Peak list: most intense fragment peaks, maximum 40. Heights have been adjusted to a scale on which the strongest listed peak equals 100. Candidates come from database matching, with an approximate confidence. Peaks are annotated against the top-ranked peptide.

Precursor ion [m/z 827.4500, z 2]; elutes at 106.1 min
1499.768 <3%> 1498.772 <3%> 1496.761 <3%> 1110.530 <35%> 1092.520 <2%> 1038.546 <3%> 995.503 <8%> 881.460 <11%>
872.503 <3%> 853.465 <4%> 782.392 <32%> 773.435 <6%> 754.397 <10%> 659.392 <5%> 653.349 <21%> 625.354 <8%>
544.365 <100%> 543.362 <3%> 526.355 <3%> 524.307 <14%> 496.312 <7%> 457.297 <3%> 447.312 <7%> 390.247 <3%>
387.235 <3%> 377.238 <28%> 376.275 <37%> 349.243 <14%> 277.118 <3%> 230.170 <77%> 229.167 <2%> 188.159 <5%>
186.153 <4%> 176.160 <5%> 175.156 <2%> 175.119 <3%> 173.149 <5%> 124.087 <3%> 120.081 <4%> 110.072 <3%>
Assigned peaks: 376.275 [y1 +K(tmt)], 447.312 [y2 +A], 544.365 [y3 +P], 659.392 [y4 +D], 773.435 [y5 +N], 872.503 [y6 +V], 377.238 [b1 +(tmt)-F], 524.307 [b2 +F], 653.349 [b3 +E], 782.392 [b4 +E], 881.460 [b5 +V], 995.503 [b6 +N], 1110.530 [b7 +D], 526.355 [y3-H2O], 1092.520 [b7-H2O], 349.243 [a1], 496.312 [a2], 625.354 [a3], 754.397 [a4], 853.465 [a5], 277.118 [FE internal], 120.081 [immonium F], 230.170 [cleaved tag]
Likeliest peptide: (tmt)-FFEEVNDPAK(tmt), 0.99
Mods: a TMT 6/10/11-plex tag on the N-terminus and a TMT 6/10/11-plex tag on K10 | Formula: C71[13C]8H118N14[15N]2O22 | Theoretical neutral mass: 1652.8816 Da | Precursor error: +2.3 ppm | Matched intensity: 89% | Cleavages seen: 9 of 9 | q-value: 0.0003 | Protein: Very long-chain specific acyl-CoA dehydrogenase, mitochondrial (Acadvl, P50544) | Observed mass: 1652.885 Da

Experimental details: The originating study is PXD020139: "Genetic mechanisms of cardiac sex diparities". Material from Mus musculus was analysed. Sample conditions: material: heart; mixed conditions: sexes and strains or genotypes in one TMT set; fraction: 3. The protein sample was treated with trypsin for digestion. MS instrument: Q Exactive HF | fragmentation: HCD.